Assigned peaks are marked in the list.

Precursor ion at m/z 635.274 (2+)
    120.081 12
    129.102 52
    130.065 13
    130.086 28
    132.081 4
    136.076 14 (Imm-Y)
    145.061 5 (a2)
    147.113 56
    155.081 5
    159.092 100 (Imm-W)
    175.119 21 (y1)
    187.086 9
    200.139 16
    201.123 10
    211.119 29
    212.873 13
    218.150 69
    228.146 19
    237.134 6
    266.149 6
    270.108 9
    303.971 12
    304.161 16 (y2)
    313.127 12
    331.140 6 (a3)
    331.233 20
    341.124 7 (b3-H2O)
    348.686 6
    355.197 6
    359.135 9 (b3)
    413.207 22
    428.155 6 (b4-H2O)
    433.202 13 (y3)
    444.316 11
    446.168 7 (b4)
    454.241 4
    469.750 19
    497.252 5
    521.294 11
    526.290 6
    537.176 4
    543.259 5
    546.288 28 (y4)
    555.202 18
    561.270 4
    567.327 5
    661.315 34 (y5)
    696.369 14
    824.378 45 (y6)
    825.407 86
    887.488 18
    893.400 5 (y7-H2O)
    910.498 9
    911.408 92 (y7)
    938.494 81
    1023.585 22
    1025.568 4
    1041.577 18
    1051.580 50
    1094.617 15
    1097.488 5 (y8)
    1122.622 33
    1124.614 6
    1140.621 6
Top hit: N[+0.9840]GWSYDIEER 0.98
PTMs: deamidation on N1 | Theoretical neutral mass: 1268.5309 Da | Backbone bonds with an ion: 8 of 9 | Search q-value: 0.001 | Taxon: Homo sapiens | Residues the ladder does not order: N1-G2

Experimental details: The sample was obtained from Homo sapiens. Experimental condition: run type: blank. enzyme=trypsin. Spectra were acquired by HCD fragmentation; the instrument was Q Exactive HF.